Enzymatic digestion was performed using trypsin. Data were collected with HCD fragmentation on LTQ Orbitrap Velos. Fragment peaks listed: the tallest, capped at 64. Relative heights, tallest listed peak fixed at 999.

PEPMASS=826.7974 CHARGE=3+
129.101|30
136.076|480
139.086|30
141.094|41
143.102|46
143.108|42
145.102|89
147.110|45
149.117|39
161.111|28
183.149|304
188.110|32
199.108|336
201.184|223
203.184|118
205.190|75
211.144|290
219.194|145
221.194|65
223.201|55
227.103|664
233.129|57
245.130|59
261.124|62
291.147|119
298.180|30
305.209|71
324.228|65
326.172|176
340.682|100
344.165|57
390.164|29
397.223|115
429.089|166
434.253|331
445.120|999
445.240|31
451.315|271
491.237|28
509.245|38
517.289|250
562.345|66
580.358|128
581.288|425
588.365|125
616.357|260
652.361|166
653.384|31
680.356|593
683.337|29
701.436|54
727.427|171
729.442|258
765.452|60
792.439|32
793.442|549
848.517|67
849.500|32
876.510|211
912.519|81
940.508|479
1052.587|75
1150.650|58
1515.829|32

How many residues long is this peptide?
It contains 15 residues.

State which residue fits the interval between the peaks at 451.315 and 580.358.
That is a gap of 129.043, so it matches glutamate (E) (residue mass 129.043).

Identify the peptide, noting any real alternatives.
[iTRAQ8plex]-EM[Oxidation]VLFPLLYPEVFEK[iTRAQ8plex] (very high, 99%)

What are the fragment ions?
451.315: y1; 580.358: y2; 727.427: y3; 1052.587: y6; 434.253: b1; 581.288: b2; 680.356: b3; 793.442: b4; 940.508: b5; 1150.650: b7; 562.345: y2-H2O; 517.289: b2-CH4SO; 616.357: b3-CH4SO; 729.442: b4-CH4SO; 876.510: b5-CH4SO; 652.361: a3; 765.452: a4; 912.519: a5; 324.228: int PLL; 326.172: int PEV; 390.164: int YPE; 136.076: immonium Y; 305.209: intact tag